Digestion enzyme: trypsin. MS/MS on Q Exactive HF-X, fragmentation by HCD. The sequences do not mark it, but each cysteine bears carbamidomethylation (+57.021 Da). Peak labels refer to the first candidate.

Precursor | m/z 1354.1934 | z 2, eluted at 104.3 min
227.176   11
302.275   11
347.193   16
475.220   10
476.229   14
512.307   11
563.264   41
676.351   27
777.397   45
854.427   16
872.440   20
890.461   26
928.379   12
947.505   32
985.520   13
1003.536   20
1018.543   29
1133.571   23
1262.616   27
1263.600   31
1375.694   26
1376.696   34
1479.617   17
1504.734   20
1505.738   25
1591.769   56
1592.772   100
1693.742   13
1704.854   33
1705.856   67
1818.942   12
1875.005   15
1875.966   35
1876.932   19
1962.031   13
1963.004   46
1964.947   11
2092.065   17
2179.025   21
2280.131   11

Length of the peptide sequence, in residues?
It contains 26 residues.

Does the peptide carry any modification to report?
The answer is no.

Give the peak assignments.
347.193,y3 +AEK
476.229,y4 +E
563.264,y5 +S
676.351,y6 +L
777.397,y7 +T
947.505,y9 +GL
1018.543,y10 +A
1133.571,y11 +D
1262.616,y12 +E
1375.694,y13 +L
1504.734,y14 +E
1591.769,y15 +S
1704.854,y16 +L
227.176,b2 +IL
1003.536,b10
512.307,b5-H2O
872.440,b9-H2O
985.520,b10-H2O
1376.696,y13 13C
1505.738,y14 13C
1592.772,y15 13C
1705.856,y16 13C

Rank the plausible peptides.
ILTTTSESGLLSELEDAGLTLSEAEK
Estimated probability: 0.99

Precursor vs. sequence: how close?
m/z calculated: 1354.1922. Resulting error: +0.9 ppm.

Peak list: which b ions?
b2 and b10.

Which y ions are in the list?
y3, y4, y5, y6, y7, y9, y10, y11, y12, y13, y14, y15 and y16.